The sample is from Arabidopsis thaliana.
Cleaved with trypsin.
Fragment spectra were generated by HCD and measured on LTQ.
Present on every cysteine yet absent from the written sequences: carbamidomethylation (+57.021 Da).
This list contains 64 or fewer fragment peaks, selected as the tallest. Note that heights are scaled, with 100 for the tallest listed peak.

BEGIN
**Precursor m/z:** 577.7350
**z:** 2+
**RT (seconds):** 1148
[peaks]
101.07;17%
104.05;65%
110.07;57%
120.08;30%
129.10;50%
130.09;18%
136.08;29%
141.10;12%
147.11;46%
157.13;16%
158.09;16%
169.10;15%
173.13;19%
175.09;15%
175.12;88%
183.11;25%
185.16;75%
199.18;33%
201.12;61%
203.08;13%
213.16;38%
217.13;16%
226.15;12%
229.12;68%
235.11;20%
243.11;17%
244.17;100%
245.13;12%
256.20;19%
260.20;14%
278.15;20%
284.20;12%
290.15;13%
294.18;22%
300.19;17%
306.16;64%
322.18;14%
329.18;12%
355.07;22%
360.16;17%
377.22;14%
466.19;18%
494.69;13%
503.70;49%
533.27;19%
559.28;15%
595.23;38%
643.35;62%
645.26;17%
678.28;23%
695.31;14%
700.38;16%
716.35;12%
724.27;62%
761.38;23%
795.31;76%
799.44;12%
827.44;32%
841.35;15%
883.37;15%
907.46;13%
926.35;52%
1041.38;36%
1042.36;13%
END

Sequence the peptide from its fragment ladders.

The uncharged mass of the precursor at m/z 577.7350 (2+) is 1153.455 Da.

Here is the y series, read from the C-terminus and starting from water plus a proton (19.018):
y1 175.12: +156.10 = R
y2 306.16: +131.04 = M
y3 466.19: +160.03 = C(+57.02)
y4 595.23: +129.04 = E
y5 724.27: +129.04 = E
y6 795.31: +71.04 = A
y7 926.35: +131.04 = M
y8 1041.38: +115.03 = D
From: last y ion; to: whole peptide (MH+); difference: 113.08 = L/I

Stepping through the b ions from the N-terminus, beginning from a proton (1.007):
b2 229.12: +228.11 = perhaps D + L/I, or E + V, or M + P (order unknown)
b3 360.16: +131.04 = M

Matched to LDMAEECMR, 1153.457 Da calc. The mass differences alone cannot distinguish L from I.

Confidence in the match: 99%
Explained peaks:
- y1, 175.12
- y6, 795.31
- b2, 229.12
- Imm-M, 104.05
- y2, 306.16
- y5, 724.27
- a2, 201.12
- y7, 926.35
- y4, 595.23
- y8, 1041.38
- y3, 466.19
- b3, 360.16
- y1-NH3, 158.09